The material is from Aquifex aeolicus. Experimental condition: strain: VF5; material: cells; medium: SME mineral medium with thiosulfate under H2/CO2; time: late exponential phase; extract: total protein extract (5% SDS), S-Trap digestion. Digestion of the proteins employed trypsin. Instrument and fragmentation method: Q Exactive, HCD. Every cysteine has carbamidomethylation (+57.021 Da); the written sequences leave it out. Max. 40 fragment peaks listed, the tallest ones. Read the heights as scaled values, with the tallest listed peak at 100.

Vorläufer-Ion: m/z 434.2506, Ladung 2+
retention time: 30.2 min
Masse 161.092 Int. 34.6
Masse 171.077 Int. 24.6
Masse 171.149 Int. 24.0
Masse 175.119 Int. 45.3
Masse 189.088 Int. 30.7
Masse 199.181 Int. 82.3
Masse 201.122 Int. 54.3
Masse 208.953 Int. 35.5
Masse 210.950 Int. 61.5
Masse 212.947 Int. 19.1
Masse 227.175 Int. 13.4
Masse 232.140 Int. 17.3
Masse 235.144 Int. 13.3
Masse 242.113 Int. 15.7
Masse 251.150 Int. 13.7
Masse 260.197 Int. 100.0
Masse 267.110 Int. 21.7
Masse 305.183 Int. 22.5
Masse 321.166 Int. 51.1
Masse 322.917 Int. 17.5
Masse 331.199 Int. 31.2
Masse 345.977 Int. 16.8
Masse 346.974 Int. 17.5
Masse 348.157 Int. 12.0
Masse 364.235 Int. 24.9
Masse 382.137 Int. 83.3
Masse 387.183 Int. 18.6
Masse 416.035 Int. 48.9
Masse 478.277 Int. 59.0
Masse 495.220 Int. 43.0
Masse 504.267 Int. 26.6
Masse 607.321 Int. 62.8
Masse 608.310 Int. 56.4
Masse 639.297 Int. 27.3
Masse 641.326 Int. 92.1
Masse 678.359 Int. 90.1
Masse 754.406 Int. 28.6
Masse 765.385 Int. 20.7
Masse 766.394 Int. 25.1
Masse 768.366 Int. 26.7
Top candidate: LLHEDLK, probability 98%
Calculated mass: 866.4862 Da
Intensity explained: 40%
Bond coverage: 4 of 6
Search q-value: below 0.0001
Taxon: Aquifex aeolicus
Observed mass: 866.487 Da
Order taken from the database: E4-D5, L6-K7
Fragment annotation: 199.181: a2, 227.175: b2, 260.197: y2, 321.166: y5^2, 364.235: b3, 382.137: int. HED, 495.220: int. LHED, 504.267: y4, 608.310: b5, 641.326: y5, 754.406: y6